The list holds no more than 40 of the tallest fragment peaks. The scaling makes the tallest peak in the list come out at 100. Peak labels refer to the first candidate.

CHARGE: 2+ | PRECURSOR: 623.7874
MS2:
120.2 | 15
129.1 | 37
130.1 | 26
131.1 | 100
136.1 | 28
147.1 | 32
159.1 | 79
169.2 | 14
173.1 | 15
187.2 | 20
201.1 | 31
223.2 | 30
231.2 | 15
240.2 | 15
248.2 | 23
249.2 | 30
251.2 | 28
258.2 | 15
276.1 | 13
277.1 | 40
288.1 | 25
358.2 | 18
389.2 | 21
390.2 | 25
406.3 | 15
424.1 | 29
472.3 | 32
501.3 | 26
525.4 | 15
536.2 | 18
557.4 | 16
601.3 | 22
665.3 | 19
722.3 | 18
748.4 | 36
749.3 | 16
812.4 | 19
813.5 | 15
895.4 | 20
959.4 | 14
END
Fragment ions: 147.1: y1, 276.1: y2, 389.2: y3, 536.2: y4, 665.3: y5, 812.4: y6, 959.4: y7, 159.1: b2, 288.1: b3, 129.1: y1-18, 258.2: y2-18, 131.1: a2
Sequences that fit: {"SAEFFEM[+15.9949]LEK": "confident"}
Modifications: oxidation on M7
Elemental formula: C56H83N11O19S
Precursor error: +1.2 ppm
Bonds covered: 8 of 9
Protein: Rap1 GTPase-activating protein 2 (Rap1gap2, Q5SVL6)
Order taken from the database: S1-A2

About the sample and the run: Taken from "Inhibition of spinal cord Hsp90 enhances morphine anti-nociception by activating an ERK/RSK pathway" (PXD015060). Taxon: Mus musculus. The sample: material: spinal cord lysate; extract: SDS-PAGE gel slice, in-gel trypsin digest. MS/MS acquired on Orbitrap Fusion Lumos. Fragment tolerance: 0.5 m/z.